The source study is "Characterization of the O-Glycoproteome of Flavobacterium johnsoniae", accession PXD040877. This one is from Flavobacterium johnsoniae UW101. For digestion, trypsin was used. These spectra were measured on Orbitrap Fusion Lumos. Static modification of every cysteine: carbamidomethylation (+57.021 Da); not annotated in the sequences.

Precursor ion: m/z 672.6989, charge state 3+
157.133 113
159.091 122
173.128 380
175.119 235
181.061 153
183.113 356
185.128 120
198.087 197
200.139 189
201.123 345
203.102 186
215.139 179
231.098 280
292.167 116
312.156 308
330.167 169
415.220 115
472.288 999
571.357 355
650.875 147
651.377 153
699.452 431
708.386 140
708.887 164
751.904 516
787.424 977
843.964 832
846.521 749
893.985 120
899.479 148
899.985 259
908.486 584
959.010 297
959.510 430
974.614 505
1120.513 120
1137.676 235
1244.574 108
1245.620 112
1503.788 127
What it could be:
  VTELASDYYKFKVPSLR	0.99
PTMs: none | Elemental formula: C94H146N22O27 | Precursor mass error: +1.0 ppm | Share of listed intensity explained: 88% | Backbone bonds with an ion: 14 of 16 | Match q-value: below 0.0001 | Protein match: Cytochrome-c peroxidase (Fjoh_5007, A5F9V9) | Protein's organism: Flavobacterium johnsoniae | Precursor neutral mass: 2015.075 Da
Marked peaks:
157.133 113 int LA-CO
159.091 122 ?
173.128 380 a2
175.119 235 y1
181.061 153 ?
183.113 356 b2-H2O
185.128 120 int LA
198.087 197 ?
200.139 189 ?
201.123 345 b2
203.102 186 int TE-CO
215.139 179 ?
231.098 280 int TE
292.167 116 int YK
312.156 308 b3-H2O
330.167 169 b3
415.220 115 int TELA
472.288 999 y4
571.357 355 y5
650.875 147 y10++
651.377 153 y10++ isotope
699.452 431 y6
708.386 140 y11++
708.887 164 y11++ isotope
751.904 516 y12++
787.424 977 y13++
843.964 832 y14++
846.521 749 y7
893.985 120 ?
899.479 148 y15-H2O++
899.985 259 y15-H2O++ isotope
908.486 584 y15++
959.010 297 y16++
959.510 430 y16++ isotope
974.614 505 y8
1120.513 120 ?
1137.676 235 y9
1244.574 108 ?
1245.620 112 ?
1503.788 127 ?